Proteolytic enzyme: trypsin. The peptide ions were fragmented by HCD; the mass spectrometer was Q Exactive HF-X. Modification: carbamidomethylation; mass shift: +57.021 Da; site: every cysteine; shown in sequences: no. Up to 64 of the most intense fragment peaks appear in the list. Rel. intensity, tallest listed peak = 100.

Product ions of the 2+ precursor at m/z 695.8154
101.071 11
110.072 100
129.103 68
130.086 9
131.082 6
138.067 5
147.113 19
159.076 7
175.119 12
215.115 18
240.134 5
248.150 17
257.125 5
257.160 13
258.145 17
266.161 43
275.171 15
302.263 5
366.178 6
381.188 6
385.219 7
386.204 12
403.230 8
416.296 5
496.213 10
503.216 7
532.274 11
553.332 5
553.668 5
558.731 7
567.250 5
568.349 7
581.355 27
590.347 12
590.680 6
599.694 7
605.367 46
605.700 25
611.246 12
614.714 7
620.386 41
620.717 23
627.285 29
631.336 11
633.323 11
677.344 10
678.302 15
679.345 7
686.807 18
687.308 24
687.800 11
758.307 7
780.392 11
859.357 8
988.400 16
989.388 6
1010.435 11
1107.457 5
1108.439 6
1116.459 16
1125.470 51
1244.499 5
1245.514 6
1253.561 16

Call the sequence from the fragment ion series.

The precursor, m/z 695.8154 with charge state 2+, has neutral mass 1389.616 Da.

The y-ion series, read from the C-terminus, with a start of 19.018 (water plus a proton):
y1 147.113: +128.095 = K
y2 275.171: +128.058 = Q
y3 403.230: +128.059 = Q
y4 532.274: +129.044 = E
y5 633.323: +101.049 = T
y6 780.392: +147.069 = F
y8 1010.435: +230.043 = a gap consistent with D + D
y9 1125.470: +115.035 = D
y10 1253.561: +128.091 = K
From the last y ion to the intact peptide (MH+): 137.06 = H

From the N-terminus, the b series, with one proton (1.007) as its origin:
b2 266.161: +265.154 = a gap that could be H + K
b3 381.188: +115.027 = D
b4 496.213: +115.025 = D
b5 611.246: +115.033 = D
b6 758.307: +147.061 = F
b7 859.357: +101.050 = T
b8 988.400: +129.043 = E
b9 1116.459: +128.059 = Q
Beyond the last b ion, up to the whole peptide (MH+, less water): 256.15 = a gap that could be K + Q

With a calculated mass of 1389.616 Da, HKDDDFTEQQK is the matched peptide.

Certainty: 0.99
Identified fragments: 101.071 imm. Q; 110.072 imm. H; 129.103 y1-H2O; 130.086 y1-NH3; 147.113 y1; 248.150 b2-H2O; 257.125 int(QQ); 257.160 y2-H2O; 258.145 y2-NH3; 266.161 b2; 275.171 y2; 381.188 b3; 385.219 y3-H2O; 386.204 y3-NH3; 403.230 y3; 496.213 b4; 532.274 y4; 558.731 b9++; 611.246 b5; 627.285 y10++; 633.323 y5; 686.807 parent-H2O++; 687.308 parent-NH3++; 758.307 b6; 780.392 y6; 859.357 b7; 988.400 b8; 1010.435 y8; 1107.457 y9-H2O; 1108.439 y9-NH3; 1116.459 b9; 1125.470 y9; 1253.561 y10